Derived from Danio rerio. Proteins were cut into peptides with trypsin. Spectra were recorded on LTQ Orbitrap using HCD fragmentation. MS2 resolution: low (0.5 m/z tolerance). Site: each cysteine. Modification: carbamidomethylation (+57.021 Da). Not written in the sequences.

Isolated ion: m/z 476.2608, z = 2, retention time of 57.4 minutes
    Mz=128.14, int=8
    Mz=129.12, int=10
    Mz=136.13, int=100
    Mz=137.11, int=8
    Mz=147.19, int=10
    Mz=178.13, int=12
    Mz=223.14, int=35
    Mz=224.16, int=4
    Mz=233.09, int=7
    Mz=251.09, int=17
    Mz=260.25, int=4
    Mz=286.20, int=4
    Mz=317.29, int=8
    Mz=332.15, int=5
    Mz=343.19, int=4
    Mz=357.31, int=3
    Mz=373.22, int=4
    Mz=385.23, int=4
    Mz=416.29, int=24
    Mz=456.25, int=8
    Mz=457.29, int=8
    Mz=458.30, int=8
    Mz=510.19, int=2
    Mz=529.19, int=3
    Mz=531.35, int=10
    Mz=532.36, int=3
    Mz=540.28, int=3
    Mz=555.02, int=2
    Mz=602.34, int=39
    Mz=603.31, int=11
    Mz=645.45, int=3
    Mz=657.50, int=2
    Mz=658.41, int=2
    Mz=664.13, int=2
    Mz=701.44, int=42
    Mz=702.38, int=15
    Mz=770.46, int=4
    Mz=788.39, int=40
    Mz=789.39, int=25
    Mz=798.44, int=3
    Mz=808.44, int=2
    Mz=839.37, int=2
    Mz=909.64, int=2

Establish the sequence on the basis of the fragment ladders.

The 2+ precursor ion, m/z 476.2608, has neutral mass 950.507 Da.

y ions read from the C-terminal end; the starting point is water plus a proton (19.018):
y1 147.19: +128.17 = K/Q
y2 260.25: +113.06 = L/I
y3 317.29: +57.04 = G
y4 416.29: +99.00 = V
y5 531.35: +115.06 = D
y6 602.34: +70.99 = A
y7 701.44: +99.10 = V
y8 788.39: +86.95 = S
Last y ion to whole peptide (MH+): 163.12 = Y

The matched sequence, YSVADVGLK, has a theoretical mass of 950.507 Da. Note that the steps do not separate L from I or K from Q.

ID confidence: secure, 99%
Peak annotations: y1-H2O 129.12; y1 147.19; a2 223.14; b2-H2O 233.09; b2 251.09; y2 260.25; y3 317.29; b3-H2O 332.15; y4 416.29; y5 531.35; y5 iso1 532.36; y6 602.34; y6 iso1 603.31; y7 701.44; y7 iso1 702.38; y8-H2O 770.46; y8 788.39; y8 iso1 789.39